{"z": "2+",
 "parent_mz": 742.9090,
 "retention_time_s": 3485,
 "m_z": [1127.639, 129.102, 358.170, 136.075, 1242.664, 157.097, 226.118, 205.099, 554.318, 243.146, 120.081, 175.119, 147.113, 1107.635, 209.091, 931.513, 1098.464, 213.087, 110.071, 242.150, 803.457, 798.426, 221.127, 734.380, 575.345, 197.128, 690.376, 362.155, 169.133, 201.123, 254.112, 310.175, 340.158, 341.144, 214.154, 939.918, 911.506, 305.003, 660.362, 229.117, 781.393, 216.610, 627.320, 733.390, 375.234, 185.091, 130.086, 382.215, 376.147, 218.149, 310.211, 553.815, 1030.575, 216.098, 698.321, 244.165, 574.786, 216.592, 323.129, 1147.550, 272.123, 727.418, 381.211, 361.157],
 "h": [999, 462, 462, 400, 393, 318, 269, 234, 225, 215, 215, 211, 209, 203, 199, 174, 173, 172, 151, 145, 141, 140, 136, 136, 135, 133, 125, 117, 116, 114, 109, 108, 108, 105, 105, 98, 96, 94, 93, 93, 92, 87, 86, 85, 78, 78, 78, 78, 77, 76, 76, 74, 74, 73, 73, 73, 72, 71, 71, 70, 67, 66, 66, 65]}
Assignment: NKDPVQLDSLSIR 0.99
Modified residues: none
Molecular formula: C63H109N19O22
Share of listed intensity explained: 36%
Bonds covered: 9 of 12
Observed mass: 1483.803 Da
Order taken from the database: N1-K2, S9-L10, S11-I12
Fragment annotation: y1 = 175.119 | b2-NH3 = 226.118 | b2 = 243.146 | b3-H2O = 340.158 | b3-NH3 = 341.144 | b3 = 358.170 | y3 = 375.234 | y5 = 575.345 | y6 = 690.376 | parent-NH3++ = 734.380 | y7 = 803.457 | y8 = 931.513 | y9 = 1030.575 | y10 = 1127.639 | y11 = 1242.664

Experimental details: Protein cleavage by trypsin. Run on Q Exactive HF-X, fragmented with HCD.